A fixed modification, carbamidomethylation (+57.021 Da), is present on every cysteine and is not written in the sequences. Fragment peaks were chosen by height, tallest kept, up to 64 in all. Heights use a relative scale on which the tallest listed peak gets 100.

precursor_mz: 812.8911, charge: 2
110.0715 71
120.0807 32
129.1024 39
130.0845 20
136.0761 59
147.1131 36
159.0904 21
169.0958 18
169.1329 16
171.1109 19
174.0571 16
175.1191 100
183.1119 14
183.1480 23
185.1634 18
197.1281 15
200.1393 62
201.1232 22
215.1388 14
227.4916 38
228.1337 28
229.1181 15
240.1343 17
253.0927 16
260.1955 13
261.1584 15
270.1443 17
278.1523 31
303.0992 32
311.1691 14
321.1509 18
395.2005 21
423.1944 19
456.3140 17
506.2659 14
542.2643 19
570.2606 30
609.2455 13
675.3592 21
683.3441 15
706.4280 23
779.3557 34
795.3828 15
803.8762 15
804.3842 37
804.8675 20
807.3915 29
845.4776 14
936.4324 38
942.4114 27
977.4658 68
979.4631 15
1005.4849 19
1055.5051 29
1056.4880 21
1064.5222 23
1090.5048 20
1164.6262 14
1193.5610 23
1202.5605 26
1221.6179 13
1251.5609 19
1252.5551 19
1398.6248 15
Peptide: GLDHFLYGLSDEMK - near certain, 99%
Modifications: none
Calculated monoisotopic mass: 1623.7603 Da
Precursor mass error: +4.5 ppm
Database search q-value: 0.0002
Protein: Pitrilysin metalloproteinase 1 (PITRM1, F1MFA3)
Species: Bos taurus
Marked peaks:
* 110.0715 = H immonium
* 120.0807 = F immonium
* 129.1024 = y1-H2O
* 130.0845 = y1-NH3
* 136.0761 = Y immonium
* 147.1131 = y1
* 171.1109 = b2
* 278.1523 = y2
* 395.2005 = a4
* 423.1944 = b4
* 542.2643 = a5
* 570.2606 = b5
* 609.2455 = y5
* 683.3441 = b6
* 779.3557 = y7
* 803.8762 = p-H2O^2+
* 942.4114 = y8
* 1055.5051 = y9
* 1202.5605 = y10

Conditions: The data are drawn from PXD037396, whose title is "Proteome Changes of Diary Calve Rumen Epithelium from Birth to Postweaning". The origin of the sample is Bos taurus. The sample: strain: Holstein; material: rumen epithelium. Enzyme: trypsin. The instrument was Q Exactive HF, and the fragmentation method was HCD.